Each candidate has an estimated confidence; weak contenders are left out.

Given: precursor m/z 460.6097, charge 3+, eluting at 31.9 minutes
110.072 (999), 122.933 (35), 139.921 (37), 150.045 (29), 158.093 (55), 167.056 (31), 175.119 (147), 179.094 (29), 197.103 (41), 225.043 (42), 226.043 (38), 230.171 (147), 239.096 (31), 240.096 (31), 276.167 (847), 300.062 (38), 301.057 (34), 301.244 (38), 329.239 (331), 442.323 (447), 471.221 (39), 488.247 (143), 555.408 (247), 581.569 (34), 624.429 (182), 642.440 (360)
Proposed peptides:
  [TMT6plex]-VLISHLPDTR - near certain
Elemental formula: C59[13C]4H107N16[15N]O17
Calculated monoisotopic mass: 1378.8135 Da
Intensity explained: 90%
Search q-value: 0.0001
Protein match: phosphoenolpyruvate carboxykinase (GTP) (pck2, Q6P3H6)
Location: 227-236
Taxon: Danio rerio
Order taken from the database: H5-L6, P7-D8
Explained peaks:
110.072 999 imm. H
122.933 35 unassigned
139.921 37 unassigned
150.045 29 unassigned
158.093 55 y1-NH3
167.056 31 unassigned
175.119 147 y1
179.094 29 unassigned
197.103 41 unassigned
225.043 42 unassigned
226.043 38 unassigned
230.171 147 whole tag
239.096 31 unassigned
240.096 31 unassigned
276.167 847 y2
300.062 38 unassigned
301.057 34 unassigned
301.244 38 a1
329.239 331 b1
442.323 447 b2
471.221 39 y4-NH3
488.247 143 y4
555.408 247 b3
581.569 34 unassigned
624.429 182 b4-H2O
642.440 360 b4

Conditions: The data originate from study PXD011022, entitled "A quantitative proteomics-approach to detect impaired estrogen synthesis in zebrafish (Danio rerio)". Source species: Danio rerio. Sample conditions: material: liver; time: 21 days exposure. The sample was digested using trypsin. Run on Q Exactive.